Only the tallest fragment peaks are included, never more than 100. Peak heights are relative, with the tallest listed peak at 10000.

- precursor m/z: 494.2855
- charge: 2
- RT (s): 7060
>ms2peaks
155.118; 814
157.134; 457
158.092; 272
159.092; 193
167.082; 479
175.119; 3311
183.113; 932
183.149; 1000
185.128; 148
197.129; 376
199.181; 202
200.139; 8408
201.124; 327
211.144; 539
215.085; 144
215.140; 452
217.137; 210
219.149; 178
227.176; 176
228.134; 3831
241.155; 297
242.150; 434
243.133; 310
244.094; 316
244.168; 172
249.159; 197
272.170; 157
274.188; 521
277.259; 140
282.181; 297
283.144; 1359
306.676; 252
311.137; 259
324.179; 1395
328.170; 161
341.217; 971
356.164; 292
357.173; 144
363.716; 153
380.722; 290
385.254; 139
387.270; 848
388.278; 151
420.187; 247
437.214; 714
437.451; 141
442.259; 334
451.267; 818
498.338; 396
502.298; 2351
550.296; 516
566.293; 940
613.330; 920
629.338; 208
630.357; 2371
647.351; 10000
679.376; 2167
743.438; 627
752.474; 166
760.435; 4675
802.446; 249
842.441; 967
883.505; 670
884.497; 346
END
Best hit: NILPIFDR
ID confidence: near certain
Runners-up: none in contention
Modifications: none; Formula: C46H74N12O12; Monoisotopic mass: 986.5549 Da; Error: +1.5 ppm; Cleavages seen: 5 of 7; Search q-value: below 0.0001; From protein: tRNA N6-adenosine threonylcarbamoyltransferase (tsaD, O66986); Organism: Aquifex aeolicus
Interpreted peaks: 158.092 (y1-NH3), 175.119 (y1), 183.149 (internal LP-CO), 199.181 (internal IL-CO), 200.139 (a2), 211.144 (internal LP), 227.176 (internal IL), 228.134 (b2), 324.179 (y5^2), 341.217 (b3), 380.722 (y6^2), 420.187 (y3-NH3), 437.214 (y3), 550.296 (y4), 629.338 (y5-H2O), 647.351 (y5), 760.435 (y6)
Apparently also in the isolation window: FYLDYLR (2+), giving 311.137 (b2), 451.267 (y3), 566.293 (y4), 679.376 (y5), 842.441 (y6)

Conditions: Taxonomy: Aquifex aeolicus. The sample: strain: VF5; material: cells; medium: SME mineral medium with thiosulfate under H2/CO2; time: late exponential phase; extract: total protein extract (5% SDS), S-Trap digestion. Proteolysis was carried out with trypsin. The peptide ions were fragmented by HCD; the mass spectrometer was Q Exactive.